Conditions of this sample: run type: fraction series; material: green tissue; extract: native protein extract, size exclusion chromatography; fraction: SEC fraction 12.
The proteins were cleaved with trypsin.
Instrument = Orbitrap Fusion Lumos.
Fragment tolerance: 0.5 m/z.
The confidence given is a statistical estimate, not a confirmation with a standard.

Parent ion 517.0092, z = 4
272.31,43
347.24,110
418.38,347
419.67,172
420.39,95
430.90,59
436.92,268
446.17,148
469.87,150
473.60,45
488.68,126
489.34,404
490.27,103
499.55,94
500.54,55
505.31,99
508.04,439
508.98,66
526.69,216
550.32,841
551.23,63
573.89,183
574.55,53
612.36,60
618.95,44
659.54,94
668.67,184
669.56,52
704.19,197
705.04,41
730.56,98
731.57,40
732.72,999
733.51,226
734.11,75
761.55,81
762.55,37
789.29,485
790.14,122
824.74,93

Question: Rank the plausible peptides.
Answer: IHHVHEHAGM[Oxidation]AVAGLAADGR
Reliability: very high

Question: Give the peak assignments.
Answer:
* 732.72 = b(14)++
* 550.32 = b(16)+++
* 789.29 = b(15)++
* 489.34 = y(5)
* 418.38 = y(4)
* 704.19 = b(13)++
* 668.67 = b(12)++
* 469.87 = b(13)+++
* 446.17 = b(12)+++ or b(7)++
* 347.24 = y(3)
* 490.27 = y(5) iso1
* 730.56 = y(8)
* 659.54 = y(7)
* 824.74 = b(16)++
* 574.55 = b(10)-H2O++
* 618.95 = b(11)++
* 731.57 = y(8) iso1

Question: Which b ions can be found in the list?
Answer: b11, b12, b13, b14, b15 and b16.

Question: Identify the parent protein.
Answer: Proteasome subunit alpha type-3 (SELMODRAFT_270930, D8RLK8), residues 67 to 86.

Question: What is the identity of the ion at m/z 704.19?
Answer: m/z 704.19 is assigned as b(13)++, that is, the first 13 residues (IHHVHEHAGMAVA), charge 2+.